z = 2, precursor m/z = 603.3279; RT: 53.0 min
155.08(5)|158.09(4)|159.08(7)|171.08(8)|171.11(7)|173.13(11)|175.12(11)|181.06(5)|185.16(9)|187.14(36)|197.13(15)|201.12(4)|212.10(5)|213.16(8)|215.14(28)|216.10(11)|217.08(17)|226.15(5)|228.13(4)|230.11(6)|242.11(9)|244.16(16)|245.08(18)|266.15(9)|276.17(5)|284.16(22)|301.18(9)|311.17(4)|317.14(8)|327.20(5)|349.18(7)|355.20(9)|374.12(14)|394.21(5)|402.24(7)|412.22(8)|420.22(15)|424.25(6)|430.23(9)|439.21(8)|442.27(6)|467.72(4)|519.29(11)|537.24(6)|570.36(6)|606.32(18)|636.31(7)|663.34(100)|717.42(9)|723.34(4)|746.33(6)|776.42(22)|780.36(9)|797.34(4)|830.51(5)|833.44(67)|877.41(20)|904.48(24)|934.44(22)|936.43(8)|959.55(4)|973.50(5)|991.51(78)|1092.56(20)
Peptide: ITSAGLGSVASSR, 99%
Share of listed intensity explained: 63% | Precursor neutral mass: 1204.641 Da
Peak annotations:
- 158.09: y1-NH3
- 159.08: internal-SA
- 171.11: internal-GL
- 175.12: y1
- 187.14: a2
- 197.13: b2-H2O
- 215.14: b2
- 216.10: internal-SAG
- 228.13: internal-GLG
- 284.16: b3-H2O
- 317.14: internal-TSAG
- 349.18: y3
- 355.20: b4-H2O
- 412.22: b5-H2O
- 420.22: y4
- 430.23: b5
- 519.29: y5
- 606.32: y6
- 663.34: y7
- 776.42: y8
- 833.44: y9
- 904.48: y10
- 973.50: y11-H2O
- 991.51: y11
- 1092.56: y12

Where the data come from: Proteolytic enzyme: trypsin. Acquired on Q Exactive.